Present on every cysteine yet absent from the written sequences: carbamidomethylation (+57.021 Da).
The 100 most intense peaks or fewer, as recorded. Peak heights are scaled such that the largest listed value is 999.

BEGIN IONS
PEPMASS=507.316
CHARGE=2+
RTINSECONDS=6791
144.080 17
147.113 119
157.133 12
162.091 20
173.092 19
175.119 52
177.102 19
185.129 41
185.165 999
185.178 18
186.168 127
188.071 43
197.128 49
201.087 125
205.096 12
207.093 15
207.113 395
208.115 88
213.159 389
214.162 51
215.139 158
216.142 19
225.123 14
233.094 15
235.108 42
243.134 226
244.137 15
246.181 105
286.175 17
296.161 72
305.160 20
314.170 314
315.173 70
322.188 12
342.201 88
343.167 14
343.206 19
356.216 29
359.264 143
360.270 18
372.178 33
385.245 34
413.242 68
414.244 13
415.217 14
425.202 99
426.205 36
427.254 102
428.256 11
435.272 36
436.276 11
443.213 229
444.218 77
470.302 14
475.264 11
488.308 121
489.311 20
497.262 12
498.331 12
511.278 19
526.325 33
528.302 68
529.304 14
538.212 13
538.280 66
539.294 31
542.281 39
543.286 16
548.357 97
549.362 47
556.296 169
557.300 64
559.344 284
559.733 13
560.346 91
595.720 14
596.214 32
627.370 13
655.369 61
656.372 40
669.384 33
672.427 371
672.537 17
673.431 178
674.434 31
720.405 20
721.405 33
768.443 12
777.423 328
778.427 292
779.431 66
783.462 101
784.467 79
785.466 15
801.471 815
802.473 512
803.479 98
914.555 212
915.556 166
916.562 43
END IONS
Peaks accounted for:
185.17  a2
801.47  y6
802.47  y6+i
213.16  b2
672.43  y5
243.13  int(LE)
914.56  y7
673.43  y5+i
556.30  int(ENRR)
915.56  y7+i
215.14  int(LE-CO)
186.17  a2+i
147.11  y1
246.18  y2
427.25  int(NRR)
783.46  y6-H2O
803.48  y6+2i
342.20  b3
784.47  y6-H2O+i
557.30  int(ENRR)+i
214.16  b2+i
916.56  y7+2i
674.43  y5+2i
343.21  b3+i
216.14  int(LE-CO)+i
244.14  int(LE)+i
785.47  y6-H2O+2i
225.12  int(LE-H2O)
768.44  b6
428.26  int(NRR)+i
Peptide: VLENRRVK
Confidence: high, 90%
Chemical formula: C43H80N16O12
Backbone bonds with an ion: 5 of 7
Order not shown by the fragments: N4-R6
Further peaks fit a co-eluting peptide: SFGGDILFR/2 at m/z 506.27, with y1 175.12, b2 235.11, y2 322.19, y3 435.27, y4 548.36, y6 720.41, y7 777.42

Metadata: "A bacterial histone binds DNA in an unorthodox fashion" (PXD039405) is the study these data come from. Experimental condition: organism: Bdellovibrio bacteriovorus; material: cells; extract: whole cell extract; method: Q Exactive, HCD, 120 min gradient. Protease for the digest: trypsin. Fragmentation used: HCD.